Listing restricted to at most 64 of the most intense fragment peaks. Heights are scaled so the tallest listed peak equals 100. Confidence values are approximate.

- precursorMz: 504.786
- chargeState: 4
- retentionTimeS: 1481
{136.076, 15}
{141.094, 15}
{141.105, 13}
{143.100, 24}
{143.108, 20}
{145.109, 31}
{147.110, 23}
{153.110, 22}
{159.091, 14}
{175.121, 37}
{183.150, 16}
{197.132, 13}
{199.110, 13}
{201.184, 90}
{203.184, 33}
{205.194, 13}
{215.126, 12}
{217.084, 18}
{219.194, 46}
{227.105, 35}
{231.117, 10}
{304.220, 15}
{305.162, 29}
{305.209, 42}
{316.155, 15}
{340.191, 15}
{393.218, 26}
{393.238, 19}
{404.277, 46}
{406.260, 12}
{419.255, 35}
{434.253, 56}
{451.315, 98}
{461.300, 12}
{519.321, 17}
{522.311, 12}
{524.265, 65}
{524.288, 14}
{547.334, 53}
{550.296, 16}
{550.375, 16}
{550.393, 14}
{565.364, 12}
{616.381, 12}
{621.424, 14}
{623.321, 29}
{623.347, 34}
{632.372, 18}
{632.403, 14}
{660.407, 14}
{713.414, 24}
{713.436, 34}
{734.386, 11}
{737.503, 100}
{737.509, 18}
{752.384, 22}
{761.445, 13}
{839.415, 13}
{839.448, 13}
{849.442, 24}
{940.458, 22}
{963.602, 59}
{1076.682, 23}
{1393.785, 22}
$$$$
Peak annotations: 175.12 y1 +R, 393.22 y3 +AF, 524.27 y4 +M, 752.38 y6 +EV, 839.42 y7 +S, 940.46 y8 +T, 737.51 b1 +[iTRAQ8plex]-K[iTRAQ8plex], 963.60 b3 +PE, 1076.68 b4 +L, 305.16 y2-NH3
Assignment: [iTRAQ8plex]-K[iTRAQ8plex]PELTSEVMAFR, probability 0.99
PTMs: an iTRAQ 8-plex tag on the N-terminus and an iTRAQ 8-plex tag on K1; Molecular formula: C76[13C]14H150N22[15N]2O25S; Matched intensity: 19%; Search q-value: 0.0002

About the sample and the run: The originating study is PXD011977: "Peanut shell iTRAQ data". Origin (species): Arachis hypogaea. The sample: run type: fraction series; material: shell; extract: high-pH reversed-phase peptide fraction; itraq channels: mixed treatment conditions. Digested with trypsin. The instrument in this experiment was TripleTOF 5600.